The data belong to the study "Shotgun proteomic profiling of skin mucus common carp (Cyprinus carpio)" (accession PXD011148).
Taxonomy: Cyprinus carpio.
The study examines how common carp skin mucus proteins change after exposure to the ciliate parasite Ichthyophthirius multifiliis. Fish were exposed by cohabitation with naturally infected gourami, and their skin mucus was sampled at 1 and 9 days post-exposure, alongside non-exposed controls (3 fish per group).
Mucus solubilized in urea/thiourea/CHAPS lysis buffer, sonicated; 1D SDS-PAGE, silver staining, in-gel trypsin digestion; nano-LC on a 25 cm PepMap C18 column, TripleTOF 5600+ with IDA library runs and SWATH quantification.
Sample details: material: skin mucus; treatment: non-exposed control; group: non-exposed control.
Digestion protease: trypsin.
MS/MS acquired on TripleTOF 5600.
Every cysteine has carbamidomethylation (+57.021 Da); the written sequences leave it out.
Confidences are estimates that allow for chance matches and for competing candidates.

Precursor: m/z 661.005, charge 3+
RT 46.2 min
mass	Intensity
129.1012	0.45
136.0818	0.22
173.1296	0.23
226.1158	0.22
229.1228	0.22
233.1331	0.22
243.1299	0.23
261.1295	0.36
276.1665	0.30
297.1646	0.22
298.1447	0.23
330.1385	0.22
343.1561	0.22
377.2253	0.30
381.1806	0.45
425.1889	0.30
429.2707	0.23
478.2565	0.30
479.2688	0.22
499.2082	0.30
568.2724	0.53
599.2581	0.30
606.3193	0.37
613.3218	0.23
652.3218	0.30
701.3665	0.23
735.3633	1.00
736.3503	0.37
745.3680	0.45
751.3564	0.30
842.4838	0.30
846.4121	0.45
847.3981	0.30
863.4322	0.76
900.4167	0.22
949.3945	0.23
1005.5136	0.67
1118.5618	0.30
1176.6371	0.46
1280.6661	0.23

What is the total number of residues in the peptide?
16 residues in total.

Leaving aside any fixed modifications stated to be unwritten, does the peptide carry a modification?
Yes, this peptide has oxidation on M1.

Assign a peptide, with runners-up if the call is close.
M[Oxidation]LETKWSLLQEQTTTR
Estimated confidence: 0.99

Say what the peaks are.
- 276.1665: y2
- 478.2565: y4
- 606.3193: y5
- 735.3633: y6
- 863.4322: y7
- 1176.6371: y10
- 261.1295: b2
- 1005.5136: b8
- 846.4121: y7-17
- 233.1331: a2